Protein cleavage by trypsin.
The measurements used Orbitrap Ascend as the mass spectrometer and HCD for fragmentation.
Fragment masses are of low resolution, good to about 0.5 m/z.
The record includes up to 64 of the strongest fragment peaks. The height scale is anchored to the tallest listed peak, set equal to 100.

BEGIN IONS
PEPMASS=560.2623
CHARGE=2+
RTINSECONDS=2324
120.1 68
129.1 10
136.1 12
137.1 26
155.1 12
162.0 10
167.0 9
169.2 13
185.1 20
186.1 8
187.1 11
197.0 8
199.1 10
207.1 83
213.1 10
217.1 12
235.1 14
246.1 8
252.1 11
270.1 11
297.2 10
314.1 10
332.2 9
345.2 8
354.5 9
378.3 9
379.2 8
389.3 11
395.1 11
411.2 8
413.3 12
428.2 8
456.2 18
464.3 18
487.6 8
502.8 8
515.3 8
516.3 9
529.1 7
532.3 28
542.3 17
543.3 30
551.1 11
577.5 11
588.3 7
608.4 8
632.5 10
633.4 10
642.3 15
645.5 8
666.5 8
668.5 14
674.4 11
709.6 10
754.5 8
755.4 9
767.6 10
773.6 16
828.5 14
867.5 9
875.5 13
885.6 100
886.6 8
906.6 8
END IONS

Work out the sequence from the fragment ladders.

Since the precursor at m/z 560.2623 has charge 2+, its neutral mass is 1118.510 Da.

In the y series, reading runs from the C-terminus and begins at water plus a proton (19.018):
y 155.1: +136.1 = an unassigned stretch
y 270.1: +115.0 = D
y 456.2: +186.1 = W
y 543.3: +87.1 = S
y 642.3: +99.0 = V
y 828.5: +186.2 = a gap (could be W, or A + D, or E + G, or S + V, in either order)
y 885.6: +57.1 = G
From the last y ion to the intact peptide (MH+): 233.9 = a gap (could be A + Y, or F + S, or H + P, or M(+15.99) + S, in either order)

Combined: [233.9 Da]G[186.2 Da]VSWD[136.1 Da]. These steps give only the mass of each gap.

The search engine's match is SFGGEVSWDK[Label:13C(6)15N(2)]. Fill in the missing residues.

Gap 233.9 -> SF (234.100)
Gap 186.2 -> GE (186.064)
Gap 136.1 -> K[Label:13C(6)15N(2)] (136.109)
The whole peptide comes to 1118.512 Da, against 1118.510 measured.

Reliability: firm
Explained peaks: imm. F at 120.1, y1 at 155.1, a2 at 207.1, b2-H2O at 217.1, b2 at 235.1, y2 at 270.1, y3 at 456.2, y4 at 543.3, p-H2O^2 at 551.1, y5 at 642.3, y7 at 828.5, y8 at 885.6, y8 isotope at 886.6